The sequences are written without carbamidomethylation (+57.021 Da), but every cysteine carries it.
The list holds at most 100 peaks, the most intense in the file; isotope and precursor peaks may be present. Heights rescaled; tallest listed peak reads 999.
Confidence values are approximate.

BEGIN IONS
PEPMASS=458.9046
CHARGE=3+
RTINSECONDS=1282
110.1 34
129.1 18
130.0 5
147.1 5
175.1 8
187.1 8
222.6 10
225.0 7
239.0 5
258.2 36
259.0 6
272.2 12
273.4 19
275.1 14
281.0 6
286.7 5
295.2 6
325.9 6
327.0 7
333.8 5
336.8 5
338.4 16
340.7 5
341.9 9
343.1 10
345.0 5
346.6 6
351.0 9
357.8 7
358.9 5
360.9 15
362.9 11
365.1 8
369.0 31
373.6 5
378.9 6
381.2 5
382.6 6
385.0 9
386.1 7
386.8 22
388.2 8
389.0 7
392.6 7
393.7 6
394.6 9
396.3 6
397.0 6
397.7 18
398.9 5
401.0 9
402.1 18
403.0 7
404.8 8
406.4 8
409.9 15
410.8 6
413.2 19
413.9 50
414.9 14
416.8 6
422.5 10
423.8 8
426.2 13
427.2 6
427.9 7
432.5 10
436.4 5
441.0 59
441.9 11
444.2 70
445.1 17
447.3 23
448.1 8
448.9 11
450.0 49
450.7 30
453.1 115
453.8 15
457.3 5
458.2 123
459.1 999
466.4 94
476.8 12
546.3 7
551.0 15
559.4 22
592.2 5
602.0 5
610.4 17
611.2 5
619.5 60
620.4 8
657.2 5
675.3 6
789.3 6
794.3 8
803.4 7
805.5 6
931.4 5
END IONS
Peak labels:
175.1 → y1 +R
444.2 → y4 +PAT
286.7 → y5++ +K
351.0 → y6++ +Q
551.0 → y9++ +RDE
619.5 → y10++ +H
275.1 → b2 +HH
546.3 → b4 +RD
675.3 → b5 +E
338.4 → b5++
803.4 → b6 +Q
402.1 → b6++
931.4 → b7 +K
466.4 → b7++
426.2 → y4-H2O
453.1 → prec-H2O+++
110.1 → imm(H)
445.1 → y4 13C
Best candidate: HHRDEQKPATR
ID confidence: very strong
Molecular formula: C56H91N23O18; Error: +0.5 ppm; Backbone bonds with an ion: 7 of 10; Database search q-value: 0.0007; Observed mass: 1373.692 Da

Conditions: For digestion, trypsin was used. Fragmentation was done with HCD. Low-resolution MS/MS; allow 0.5 m/z on fragment masses.